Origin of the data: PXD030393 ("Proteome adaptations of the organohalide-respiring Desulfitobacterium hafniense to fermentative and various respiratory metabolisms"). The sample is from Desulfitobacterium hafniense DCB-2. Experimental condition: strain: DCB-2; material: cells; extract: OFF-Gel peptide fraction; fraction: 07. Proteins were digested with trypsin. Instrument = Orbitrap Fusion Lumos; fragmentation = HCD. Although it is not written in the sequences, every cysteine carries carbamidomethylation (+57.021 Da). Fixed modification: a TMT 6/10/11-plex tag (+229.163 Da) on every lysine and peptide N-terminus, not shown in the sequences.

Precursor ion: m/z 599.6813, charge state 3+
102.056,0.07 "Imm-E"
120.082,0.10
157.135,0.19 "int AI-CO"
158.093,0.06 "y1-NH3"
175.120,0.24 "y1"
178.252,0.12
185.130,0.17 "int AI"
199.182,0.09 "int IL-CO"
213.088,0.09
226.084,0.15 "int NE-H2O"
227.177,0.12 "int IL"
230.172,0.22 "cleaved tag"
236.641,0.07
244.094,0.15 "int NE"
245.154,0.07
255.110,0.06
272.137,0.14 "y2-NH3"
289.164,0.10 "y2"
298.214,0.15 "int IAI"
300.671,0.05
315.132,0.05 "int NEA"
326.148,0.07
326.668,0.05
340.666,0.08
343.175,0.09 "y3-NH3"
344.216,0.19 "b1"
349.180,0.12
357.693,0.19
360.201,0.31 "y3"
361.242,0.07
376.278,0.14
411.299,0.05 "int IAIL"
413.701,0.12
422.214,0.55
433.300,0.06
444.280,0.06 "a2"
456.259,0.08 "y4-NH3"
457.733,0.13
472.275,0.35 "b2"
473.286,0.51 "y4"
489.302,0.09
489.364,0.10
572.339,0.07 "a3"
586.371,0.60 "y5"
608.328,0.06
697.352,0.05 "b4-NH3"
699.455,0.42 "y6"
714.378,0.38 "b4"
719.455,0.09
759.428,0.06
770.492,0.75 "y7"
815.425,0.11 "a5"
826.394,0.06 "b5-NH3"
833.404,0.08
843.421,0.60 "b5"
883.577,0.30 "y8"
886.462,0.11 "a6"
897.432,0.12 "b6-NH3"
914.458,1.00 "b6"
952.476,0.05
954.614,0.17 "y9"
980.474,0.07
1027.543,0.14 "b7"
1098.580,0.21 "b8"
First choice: NQQNEAIAILLANR [99%]
PTMs: only the fixed ones; Calculated mass: 1796.0107 Da; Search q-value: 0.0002; From protein: Cytoplasmic chaperone TorD family protein (Dhaf_4691, B8FXT7); Neutral mass: 1796.022 Da